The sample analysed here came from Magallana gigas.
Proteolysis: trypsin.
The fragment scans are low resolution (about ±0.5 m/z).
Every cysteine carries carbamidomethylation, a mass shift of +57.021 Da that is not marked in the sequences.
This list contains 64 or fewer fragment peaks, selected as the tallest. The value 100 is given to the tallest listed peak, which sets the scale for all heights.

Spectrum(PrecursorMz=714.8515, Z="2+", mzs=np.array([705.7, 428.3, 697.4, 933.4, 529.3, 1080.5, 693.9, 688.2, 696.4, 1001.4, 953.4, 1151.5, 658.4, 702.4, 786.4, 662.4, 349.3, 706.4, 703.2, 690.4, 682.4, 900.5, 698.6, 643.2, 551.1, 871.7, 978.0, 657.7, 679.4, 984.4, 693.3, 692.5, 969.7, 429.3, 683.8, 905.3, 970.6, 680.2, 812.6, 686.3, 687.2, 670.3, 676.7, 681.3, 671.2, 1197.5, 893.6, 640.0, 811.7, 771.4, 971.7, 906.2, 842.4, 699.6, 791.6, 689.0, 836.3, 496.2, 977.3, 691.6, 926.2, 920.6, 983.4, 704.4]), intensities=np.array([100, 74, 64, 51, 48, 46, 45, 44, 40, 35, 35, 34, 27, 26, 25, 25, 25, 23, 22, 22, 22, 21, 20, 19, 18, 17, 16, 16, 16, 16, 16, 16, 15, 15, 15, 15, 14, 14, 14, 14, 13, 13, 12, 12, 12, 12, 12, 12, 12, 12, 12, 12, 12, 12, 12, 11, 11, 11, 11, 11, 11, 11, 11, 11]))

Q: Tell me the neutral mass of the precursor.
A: 1427.688 Da, the result of (m/z minus 1.00728) times 2.

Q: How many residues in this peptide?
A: Residues: 12.

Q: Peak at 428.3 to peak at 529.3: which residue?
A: The observed gap, 101.0, agrees with the residue mass of threonine (T), 101.0.

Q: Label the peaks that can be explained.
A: 428.3 is y4; 529.3 is y5 +T; 658.4 is y6 +E; 786.4 is y7 +Q; 933.4 is y8 +F; 1080.5 is y9 +F; 1151.5 is y10 +A; 349.3 is b3 +NYA; 496.2 is b4 +F; 643.2 is b5 +F; 771.4 is b6 +Q; 900.5 is b7 +E; 1001.4 is b8 +T; 1197.5 is b10 +PV; 983.4 is b8-H2O; 984.4 is b8-NH3; 705.7 is parent-H2O++; 429.3 is y4 iso1

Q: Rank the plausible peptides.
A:
1. NYAFFQETPVGR: very strong, 99%